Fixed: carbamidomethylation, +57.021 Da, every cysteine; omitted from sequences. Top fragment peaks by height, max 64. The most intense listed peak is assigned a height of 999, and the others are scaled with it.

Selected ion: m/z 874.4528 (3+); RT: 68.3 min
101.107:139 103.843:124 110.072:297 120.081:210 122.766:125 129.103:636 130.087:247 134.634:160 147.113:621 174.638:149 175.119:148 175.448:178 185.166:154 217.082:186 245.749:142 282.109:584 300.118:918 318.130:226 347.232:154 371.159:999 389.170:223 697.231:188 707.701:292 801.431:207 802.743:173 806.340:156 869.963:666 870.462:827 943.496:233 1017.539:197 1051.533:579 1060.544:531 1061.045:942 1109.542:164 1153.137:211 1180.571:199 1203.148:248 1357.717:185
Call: DTTALSFFHMLNGAALRGEIETVK, 0.90
Elemental formula: C116H185N31O36S
Calculated monoisotopic mass: 2620.3319 Da
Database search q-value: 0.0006
Species: Homo sapiens
Order taken from the database: D1-T2, S6-F7, M10-L11, N12-E21, T22-V23
Fragment annotation: 101.107 imm. K; 110.072 imm. H; 120.081 imm. F; 129.103 y1-H2O; 130.087 y1-NH3; 147.113 y1; 217.082 b2; 300.118 b3-H2O; 318.130 b3; 347.232 y3; 371.159 b4-H2O; 389.170 b4; 801.431 y15^2; 869.963 y16^2; 870.462 y16^2 M+1; 943.496 y17^2; 1051.533 y19-H2O^2; 1060.544 y19^2; 1061.045 y19^2 M+1; 1203.148 y22^2; 1357.717 y13

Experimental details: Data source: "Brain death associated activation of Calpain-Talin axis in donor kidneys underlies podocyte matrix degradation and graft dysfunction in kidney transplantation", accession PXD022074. The specimen is from Homo sapiens. Biopsies homogenised in RIPA with inhibitors; pools of five per outcome separated by SDS-PAGE, lanes cut into horizontal slices, in-gel reduction, alkylation and trypsin digestion; nano-UHPLC-MS/MS on Q Exactive HF, label-free. The sample: run type: fraction series; material: kidney cortex biopsy, pooled; fraction: gel slice 06. The proteins were cleaved with trypsin. The mass spectrometer used for acquisition was Q Exactive HF.